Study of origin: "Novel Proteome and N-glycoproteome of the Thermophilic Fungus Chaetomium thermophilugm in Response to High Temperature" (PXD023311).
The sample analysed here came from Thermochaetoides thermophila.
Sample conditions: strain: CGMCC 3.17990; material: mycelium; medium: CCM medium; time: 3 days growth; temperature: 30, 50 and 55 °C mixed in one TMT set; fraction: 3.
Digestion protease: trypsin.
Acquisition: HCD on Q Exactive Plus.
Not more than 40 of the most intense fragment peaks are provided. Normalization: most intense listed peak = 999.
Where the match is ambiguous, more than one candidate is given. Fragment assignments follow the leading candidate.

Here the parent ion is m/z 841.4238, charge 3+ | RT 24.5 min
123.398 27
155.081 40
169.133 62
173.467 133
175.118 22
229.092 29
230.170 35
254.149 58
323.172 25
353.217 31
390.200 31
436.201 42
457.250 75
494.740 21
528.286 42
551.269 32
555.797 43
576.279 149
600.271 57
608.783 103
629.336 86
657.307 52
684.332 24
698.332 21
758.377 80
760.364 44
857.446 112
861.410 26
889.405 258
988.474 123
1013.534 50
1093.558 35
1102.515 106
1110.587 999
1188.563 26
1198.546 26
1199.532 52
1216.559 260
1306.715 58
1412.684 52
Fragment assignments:
internal PG: 155.081
y1: 175.118
internal NN: 229.092
whole tag: 230.170
internal VPG: 254.149
internal VPGV: 353.217
b1: 390.200
y4: 457.250
y5: 528.286
y11(2+): 555.797
b2: 576.279
y6: 629.336
y7: 758.377
b4: 760.364
y8: 857.446
a5: 861.410
b5: 889.405
b6: 988.474
y10: 1013.534
y11-17: 1093.558
b7: 1102.515
y11: 1110.587
a8: 1188.563
b8-18: 1198.546
b8-17: 1199.532
b8: 1216.559
y13: 1306.715
b10: 1412.684
Call: (+229.16)-C(+57.02)WPSEVNNPVPGVVETAPANR [0.99]
Modifications: a TMT 6/10/11-plex tag on the N-terminus and carbamidomethylation on C1
Formula: C107[13C]4H173N30[15N]O34S
Theoretical neutral mass: 2521.2586 Da
Share of listed intensity explained: 83%
Backbone bonds with an ion: 15 of 20
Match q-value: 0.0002
From protein: 3-hydroxyisobutyrate dehydrogenase (CTHT_0036890, G0S7M8)
Residues: 254-274
Organism: Chaetomium thermophilum
Measured neutral mass: 2521.250 Da